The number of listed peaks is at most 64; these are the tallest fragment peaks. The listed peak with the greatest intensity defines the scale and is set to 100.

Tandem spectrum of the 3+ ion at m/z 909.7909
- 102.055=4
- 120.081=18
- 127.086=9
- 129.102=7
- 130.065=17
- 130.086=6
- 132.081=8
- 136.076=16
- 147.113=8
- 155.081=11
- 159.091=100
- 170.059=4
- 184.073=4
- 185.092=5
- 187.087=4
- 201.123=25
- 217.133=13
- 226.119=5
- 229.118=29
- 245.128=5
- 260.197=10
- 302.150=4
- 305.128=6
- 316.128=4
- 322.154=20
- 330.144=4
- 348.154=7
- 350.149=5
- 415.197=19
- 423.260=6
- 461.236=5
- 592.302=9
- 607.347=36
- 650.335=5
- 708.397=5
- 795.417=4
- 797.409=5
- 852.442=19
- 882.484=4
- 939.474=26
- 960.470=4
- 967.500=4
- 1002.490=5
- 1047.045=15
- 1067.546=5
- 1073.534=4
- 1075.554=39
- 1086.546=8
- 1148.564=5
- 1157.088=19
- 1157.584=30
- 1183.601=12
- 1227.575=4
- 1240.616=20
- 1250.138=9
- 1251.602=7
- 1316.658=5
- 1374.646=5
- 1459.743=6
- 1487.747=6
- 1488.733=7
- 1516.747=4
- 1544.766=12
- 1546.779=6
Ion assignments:
102.055 → E immonium
120.081 → F immonium
127.086 → int GP-28
129.102 → y1-18
130.086 → y1-17
136.076 → Y immonium
147.113 → y1
155.081 → int GP
159.091 → W immonium
185.092 → int PS
201.123 → a2
217.133 → int PF-28
226.119 → int PQ
229.118 → b2
245.128 → int PF
260.197 → y2
302.150 → int GPF
316.128 → int EW
322.154 → int WY-28
330.144 → int PSY-18
348.154 → int PSY
350.149 → int WY
415.197 → b3
423.260 → y3
461.236 → y9-18^2
592.302 → y11^2
607.347 → y5
708.397 → y6
795.417 → y7
852.442 → y8
939.474 → y9
1002.490 → b8
1047.045 → y19^2
1075.554 → y20^2
1086.546 → y10
1148.564 → y21-17^2
1157.088 → y21^2
1157.584 → y21^2 iso1
1183.601 → y11
1227.575 → b10
1240.616 → y12
1250.138 → y22^2
1374.646 → b11
1459.743 → a12
1487.747 → b12
1544.766 → b13
First choice: VEWYGPNRPQFLGPFSGSTPSYLK
How sure: 0.99
Formula: C129H183N31O35
Monoisotopic mass: 2726.3493 Da
Precursor mass error: +0.6 ppm
Bonds covered: 18 of 23
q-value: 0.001
Source protein: Chlorophyll a-b binding protein, chloroplastic (D9Q98_001761, A0A9D4Z099)
Protein positions: 27-50
Precursor neutral mass: 2726.351 Da
Order not shown by the fragments: V1-E2, P6-R8, P9-Q10, P20-S21

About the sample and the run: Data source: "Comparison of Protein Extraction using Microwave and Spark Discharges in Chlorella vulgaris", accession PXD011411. Sample: Chlorella vulgaris. The digestion used trypsin. Note that the data were acquired on Q Exactive with HCD fragmentation.